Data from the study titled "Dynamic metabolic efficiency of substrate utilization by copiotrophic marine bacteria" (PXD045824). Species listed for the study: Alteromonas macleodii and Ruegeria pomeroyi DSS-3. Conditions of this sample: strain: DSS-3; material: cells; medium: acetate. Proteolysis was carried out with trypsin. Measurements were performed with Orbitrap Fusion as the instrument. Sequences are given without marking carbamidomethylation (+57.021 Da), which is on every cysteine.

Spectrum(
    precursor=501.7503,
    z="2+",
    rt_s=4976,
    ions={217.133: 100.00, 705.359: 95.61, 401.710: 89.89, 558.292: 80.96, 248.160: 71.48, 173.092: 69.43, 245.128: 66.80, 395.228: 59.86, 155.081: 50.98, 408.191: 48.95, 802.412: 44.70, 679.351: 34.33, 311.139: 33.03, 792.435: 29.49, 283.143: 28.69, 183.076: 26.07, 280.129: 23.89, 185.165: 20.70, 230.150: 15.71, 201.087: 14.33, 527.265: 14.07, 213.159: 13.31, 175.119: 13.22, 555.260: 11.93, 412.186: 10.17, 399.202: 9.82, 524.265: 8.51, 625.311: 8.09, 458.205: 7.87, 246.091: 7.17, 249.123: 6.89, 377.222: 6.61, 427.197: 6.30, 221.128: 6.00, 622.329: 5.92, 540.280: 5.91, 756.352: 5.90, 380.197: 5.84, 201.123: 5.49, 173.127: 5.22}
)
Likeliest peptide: EAPFYFTK [99%]
Molecular formula: C50H67N9O13 | Monoisotopic mass: 1001.4858 Da | Share of listed intensity explained: 80% | Cleavages seen: 5 of 7 | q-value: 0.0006 | Taxon: Ruegeria pomeroyi
Peak annotations: 217.133: internal-PF-CO, 705.359: y5, 401.710: y6++, 558.292: y4, 248.160: y2, 173.092: a2, 245.128: internal-PF, 395.228: y3, 408.191: internal-PFY, 802.412: y6, 311.139: internal-FY, 283.143: internal-FY-CO, 183.076: b2-H2O, 280.129: b3-H2O, 230.150: y2-H2O, 201.087: b2, 555.260: internal-PFYF, 412.186: internal-YFT, 458.205: internal-FYF, 249.123: internal-FT, 377.222: y3-H2O, 427.197: b4-H2O, 221.128: internal-FT-CO, 540.280: y4-H2O